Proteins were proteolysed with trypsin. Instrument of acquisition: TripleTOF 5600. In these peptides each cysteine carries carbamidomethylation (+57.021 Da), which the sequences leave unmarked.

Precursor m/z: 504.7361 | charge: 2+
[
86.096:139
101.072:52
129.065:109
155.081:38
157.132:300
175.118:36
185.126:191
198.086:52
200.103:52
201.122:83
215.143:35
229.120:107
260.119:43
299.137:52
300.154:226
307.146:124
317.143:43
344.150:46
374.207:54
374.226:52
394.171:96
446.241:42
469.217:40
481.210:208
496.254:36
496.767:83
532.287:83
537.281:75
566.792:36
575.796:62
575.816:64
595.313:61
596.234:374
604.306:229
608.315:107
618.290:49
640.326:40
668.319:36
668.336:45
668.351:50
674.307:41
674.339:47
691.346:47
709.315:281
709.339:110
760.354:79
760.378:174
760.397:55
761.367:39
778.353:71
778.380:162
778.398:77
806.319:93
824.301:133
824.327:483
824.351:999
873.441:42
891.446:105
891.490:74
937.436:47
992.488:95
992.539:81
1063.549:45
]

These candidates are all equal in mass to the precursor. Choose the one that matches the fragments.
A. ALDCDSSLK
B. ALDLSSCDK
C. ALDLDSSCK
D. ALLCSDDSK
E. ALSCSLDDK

ALDLDSSCK (C).

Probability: 99%
Fragment matches: y2 = 307.146, y3 = 394.171, y4 = 481.210, y5 = 596.234, y6 = 709.315, y7 = 824.351, y8 = 937.436, y8++ = 469.217, b2 = 185.126, b3 = 300.154, y7-H2O = 806.319, a2 = 157.132, internal LD-CO = 201.122, internal LD = 229.120, imm. L/I = 86.096